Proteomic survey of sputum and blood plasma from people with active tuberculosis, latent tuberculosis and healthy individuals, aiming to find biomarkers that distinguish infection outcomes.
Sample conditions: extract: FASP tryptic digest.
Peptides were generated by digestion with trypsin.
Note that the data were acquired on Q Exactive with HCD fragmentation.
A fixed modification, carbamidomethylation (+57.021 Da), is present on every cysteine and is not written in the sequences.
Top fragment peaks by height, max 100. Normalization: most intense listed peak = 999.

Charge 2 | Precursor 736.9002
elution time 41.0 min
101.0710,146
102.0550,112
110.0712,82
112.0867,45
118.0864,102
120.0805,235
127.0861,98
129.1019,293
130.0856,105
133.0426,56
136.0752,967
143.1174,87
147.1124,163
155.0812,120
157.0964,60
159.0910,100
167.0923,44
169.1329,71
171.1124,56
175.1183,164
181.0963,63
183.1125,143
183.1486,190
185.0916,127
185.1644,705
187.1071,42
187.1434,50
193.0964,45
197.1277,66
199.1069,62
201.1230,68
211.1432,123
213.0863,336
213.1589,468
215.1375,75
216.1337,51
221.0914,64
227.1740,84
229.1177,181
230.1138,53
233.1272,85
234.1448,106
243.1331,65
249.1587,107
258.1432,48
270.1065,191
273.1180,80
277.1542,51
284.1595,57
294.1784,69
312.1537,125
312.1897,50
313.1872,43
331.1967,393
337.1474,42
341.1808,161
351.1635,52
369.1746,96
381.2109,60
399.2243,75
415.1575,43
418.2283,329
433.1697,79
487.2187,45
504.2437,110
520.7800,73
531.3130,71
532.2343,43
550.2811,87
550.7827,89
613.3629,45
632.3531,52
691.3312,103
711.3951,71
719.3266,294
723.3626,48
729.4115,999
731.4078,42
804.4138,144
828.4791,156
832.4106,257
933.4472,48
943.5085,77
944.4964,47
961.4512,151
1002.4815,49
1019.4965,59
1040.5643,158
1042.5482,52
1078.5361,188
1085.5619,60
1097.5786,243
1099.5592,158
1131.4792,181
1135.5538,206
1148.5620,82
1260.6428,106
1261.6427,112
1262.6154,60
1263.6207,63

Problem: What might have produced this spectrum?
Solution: VLYGPDVPTISPSK
ID confidence: almost certain
Next best: nothing close

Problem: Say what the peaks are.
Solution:
729.4115	y7
136.0752	immonium Y
185.1644	a2
213.1589	b2
331.1967	y3
418.2283	y4
129.1019	y1-H2O
1097.5786	y11
270.1065	GPD internal
147.1124	y1
1040.5643	y10
828.4791	y8
312.1537	PDV internal
1261.6427	y12 M+1
234.1448	y2
1260.6428	y12
130.0856	y1-NH3
369.1746	GPDV internal
433.1697	YGPD internal
943.5085	y9
399.2243	PTIS internal
520.7800	y10++
711.3951	y7-H2O
531.3130	y5
294.1784	PTI-H2O internal
632.3531	y6
216.1337	y2-H2O
312.1897	PTI internal
313.1872	y3-H2O

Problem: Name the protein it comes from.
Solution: Cell adhesion molecule CEACAM6 (CEACAM6, P40199, Homo sapiens), residues 233 to 246.